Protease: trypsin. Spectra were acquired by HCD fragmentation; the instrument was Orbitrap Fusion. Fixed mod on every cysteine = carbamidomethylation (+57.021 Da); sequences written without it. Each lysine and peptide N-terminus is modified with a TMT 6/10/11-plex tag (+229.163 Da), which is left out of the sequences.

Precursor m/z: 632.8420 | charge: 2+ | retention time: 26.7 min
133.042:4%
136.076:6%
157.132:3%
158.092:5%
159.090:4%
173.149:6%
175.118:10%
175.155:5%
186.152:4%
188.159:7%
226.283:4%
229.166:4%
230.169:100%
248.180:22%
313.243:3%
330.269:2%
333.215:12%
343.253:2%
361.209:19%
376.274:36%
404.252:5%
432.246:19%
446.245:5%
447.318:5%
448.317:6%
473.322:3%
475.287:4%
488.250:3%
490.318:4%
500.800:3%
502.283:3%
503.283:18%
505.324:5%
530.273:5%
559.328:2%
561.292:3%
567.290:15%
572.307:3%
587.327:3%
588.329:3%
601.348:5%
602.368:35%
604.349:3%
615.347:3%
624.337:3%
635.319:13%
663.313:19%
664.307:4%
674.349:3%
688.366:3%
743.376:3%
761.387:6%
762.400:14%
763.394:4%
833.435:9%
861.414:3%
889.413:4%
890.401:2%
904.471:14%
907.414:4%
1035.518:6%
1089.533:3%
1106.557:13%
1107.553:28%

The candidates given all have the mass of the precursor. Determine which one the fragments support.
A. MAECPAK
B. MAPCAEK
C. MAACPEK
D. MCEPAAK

Candidate C.

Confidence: near certain
Fragment ions: 133.042 (Imm-C(cam)), 230.169 (cleaved tag), 333.215 (a1), 361.209 (b1), 376.274 (y1), 404.252 (a2), 432.246 (b2), 475.287 (a3), 503.283 (b3), 602.368 (y3), 635.319 (a4), 663.313 (b4), 762.400 (y4), 833.435 (y5), 861.414 (a6), 889.413 (b6), 904.471 (y6)